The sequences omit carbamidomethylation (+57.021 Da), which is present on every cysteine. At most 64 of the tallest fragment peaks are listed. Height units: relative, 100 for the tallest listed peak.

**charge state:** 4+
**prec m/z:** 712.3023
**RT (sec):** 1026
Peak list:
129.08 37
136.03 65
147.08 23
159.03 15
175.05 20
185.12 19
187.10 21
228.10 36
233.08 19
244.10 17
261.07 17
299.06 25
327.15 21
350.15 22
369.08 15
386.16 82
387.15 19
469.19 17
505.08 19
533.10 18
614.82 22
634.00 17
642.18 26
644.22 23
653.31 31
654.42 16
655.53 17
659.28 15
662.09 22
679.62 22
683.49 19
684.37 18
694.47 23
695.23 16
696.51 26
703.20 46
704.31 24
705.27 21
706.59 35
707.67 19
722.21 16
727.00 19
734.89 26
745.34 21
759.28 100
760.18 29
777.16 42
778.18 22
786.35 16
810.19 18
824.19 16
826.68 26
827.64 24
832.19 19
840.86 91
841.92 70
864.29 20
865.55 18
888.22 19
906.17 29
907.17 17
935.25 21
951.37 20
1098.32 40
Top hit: IVHSVDYYNHCEYPYEDEM[Oxidation]PNR
Chance of being right: 99%
Theoretical neutral mass: 2845.1748 Da
Error: +1.8 ppm
Explained intensity: 42%
Backbone bonds with an ion: 12 of 21
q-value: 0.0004
Measured neutral mass: 2845.180 Da
Stretches of unproven order: I1-H3, S4-D6, N9-H10, C11-E12, P14-Y15, P20-N21
Interpreted peaks:
- imm Y, 136.03
- y1, 175.05
- a2, 185.12
- b3, 350.15
- y3-NH3, 369.08
- y3, 386.16
- y3 M+1, 387.15
- y4, 533.10
- b10++, 614.82
- y5-H2O, 644.22
- y5, 662.09
- b12++, 759.28
- y6, 777.16
- y6 M+1, 778.18
- y12++, 810.19
- b13++, 840.86
- y7-H2O, 888.22
- y7, 906.17
- y7 M+1, 907.17
- y14++, 935.25
- y16++, 1098.32

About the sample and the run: The study covers Drosophila melanogaster and Homo sapiens. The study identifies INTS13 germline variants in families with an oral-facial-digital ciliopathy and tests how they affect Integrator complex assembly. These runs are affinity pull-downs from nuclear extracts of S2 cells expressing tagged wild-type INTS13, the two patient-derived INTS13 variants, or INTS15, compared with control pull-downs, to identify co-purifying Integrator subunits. Recorded for this sample: strain: S2. The protein sample was treated with trypsin for digestion. Instrument | Orbitrap Fusion. MS2 resolution: low (0.5 m/z tolerance).